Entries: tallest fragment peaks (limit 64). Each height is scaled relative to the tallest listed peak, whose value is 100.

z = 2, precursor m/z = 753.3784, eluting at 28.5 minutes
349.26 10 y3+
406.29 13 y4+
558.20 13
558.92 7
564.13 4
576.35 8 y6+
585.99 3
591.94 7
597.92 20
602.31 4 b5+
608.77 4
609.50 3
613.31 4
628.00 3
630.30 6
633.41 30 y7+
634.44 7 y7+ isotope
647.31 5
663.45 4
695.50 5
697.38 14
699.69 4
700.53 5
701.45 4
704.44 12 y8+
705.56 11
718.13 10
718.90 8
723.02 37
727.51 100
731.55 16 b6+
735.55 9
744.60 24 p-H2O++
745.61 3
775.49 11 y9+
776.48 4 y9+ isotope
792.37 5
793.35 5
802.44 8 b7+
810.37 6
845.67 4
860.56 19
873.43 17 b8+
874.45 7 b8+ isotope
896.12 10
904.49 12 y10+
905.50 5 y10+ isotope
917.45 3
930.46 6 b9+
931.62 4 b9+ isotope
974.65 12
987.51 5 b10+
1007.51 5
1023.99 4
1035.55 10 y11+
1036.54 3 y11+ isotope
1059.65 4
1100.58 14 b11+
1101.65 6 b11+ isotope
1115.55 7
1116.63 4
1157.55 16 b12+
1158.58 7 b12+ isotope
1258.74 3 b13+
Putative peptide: LDELMEAAGGIGTTK (99%)
Mods: none | Matched intensity: 41% | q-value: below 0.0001 | Protein's organism: Eubacterium limosum

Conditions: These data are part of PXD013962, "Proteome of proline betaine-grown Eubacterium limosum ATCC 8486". Taxon: Eubacterium limosum. Enzymatic digestion was performed using trypsin. For these measurements the instrument was Orbitrap Fusion. Fragment masses are of low resolution, good to about 0.5 m/z.